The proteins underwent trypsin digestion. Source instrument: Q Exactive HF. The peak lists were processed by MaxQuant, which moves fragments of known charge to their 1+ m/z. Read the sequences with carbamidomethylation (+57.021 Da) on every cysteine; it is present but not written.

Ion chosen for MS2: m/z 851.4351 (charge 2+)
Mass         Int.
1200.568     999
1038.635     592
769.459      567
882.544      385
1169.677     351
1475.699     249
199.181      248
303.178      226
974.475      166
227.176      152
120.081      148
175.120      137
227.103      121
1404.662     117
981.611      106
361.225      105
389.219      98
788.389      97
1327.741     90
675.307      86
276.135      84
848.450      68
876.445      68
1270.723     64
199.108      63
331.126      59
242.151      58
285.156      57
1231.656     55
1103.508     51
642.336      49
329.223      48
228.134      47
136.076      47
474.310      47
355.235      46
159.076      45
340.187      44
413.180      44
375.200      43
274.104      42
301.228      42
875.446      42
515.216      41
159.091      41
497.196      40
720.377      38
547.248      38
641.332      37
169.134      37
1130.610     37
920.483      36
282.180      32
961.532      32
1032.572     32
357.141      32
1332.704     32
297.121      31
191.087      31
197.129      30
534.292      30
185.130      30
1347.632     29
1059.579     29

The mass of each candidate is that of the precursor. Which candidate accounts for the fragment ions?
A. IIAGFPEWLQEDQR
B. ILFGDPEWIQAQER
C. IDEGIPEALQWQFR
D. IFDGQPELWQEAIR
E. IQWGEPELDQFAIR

IIAGFPEWLQEDQR, choice A.

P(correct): 0.99
Annotation: 120.081 (Imm-F) | 159.091 (Imm-W) | 175.120 (y1) | 185.130 (internal IA) | 199.108 (internal PE-CO) | 199.181 (a2) | 227.103 (internal PE) | 227.176 (b2) | 242.151 (internal LQ) | 276.135 (internal AGF) | 303.178 (y2) | 355.235 (b4) | 389.219 (internal IAGF) | 413.180 (internal PEW) | 547.248 (y4) | 675.307 (y5) | 788.389 (y6) | 974.475 (y7) | 1103.508 (y8) | 1200.568 (y9) | 1347.632 (y10) | 1404.662 (y11) | 1475.699 (y12)